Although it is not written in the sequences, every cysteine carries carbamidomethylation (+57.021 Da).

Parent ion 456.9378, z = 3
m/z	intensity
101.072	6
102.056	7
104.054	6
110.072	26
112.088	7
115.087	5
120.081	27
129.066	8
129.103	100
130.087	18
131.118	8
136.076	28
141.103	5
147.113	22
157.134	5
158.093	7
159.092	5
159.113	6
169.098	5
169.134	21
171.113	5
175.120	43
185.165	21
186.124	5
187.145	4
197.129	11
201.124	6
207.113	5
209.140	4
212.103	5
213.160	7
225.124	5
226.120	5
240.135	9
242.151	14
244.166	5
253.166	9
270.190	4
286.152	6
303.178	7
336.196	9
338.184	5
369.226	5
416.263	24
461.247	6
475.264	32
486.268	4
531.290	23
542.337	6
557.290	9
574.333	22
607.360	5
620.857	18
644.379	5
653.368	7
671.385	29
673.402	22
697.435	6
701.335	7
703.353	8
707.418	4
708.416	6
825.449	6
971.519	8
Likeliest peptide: KLRPETIDIQR
ID confidence: high, 99%
Modifications: none | Molecular formula: C59H105N19O18 | Calculated mass: 1367.7885 Da | Mass error: +2.2 ppm | Bonds covered: 7 of 10 | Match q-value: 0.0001 | Protein's organism: Neurospora crassa | Neutral mass: 1367.792 Da
Peaks accounted for:
imm(Q): 101.072
imm(E): 102.056
imm(R-NH3): 112.088
y1-NH3: 158.093
y1: 175.120
y2-NH3: 286.152
y2: 303.178
y3: 416.263
y8^2+: 486.268
y4: 531.290
b5-NH3: 607.360
y10^2+: 620.857
y5: 644.379
b6-H2O: 707.418
y8: 971.519

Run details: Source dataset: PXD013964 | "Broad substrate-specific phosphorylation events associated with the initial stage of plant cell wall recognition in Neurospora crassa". The sample is from Neurospora crassa. Conditions of this sample: strain: FGSC 2489; genotype: wild type; medium: Vogel's salts, pre-grown on 2% sucrose; treatment: D-xylose; dose: 2 mM; time: 2 minute. For digestion, trypsin was used. Acquisition instrument: Q Exactive.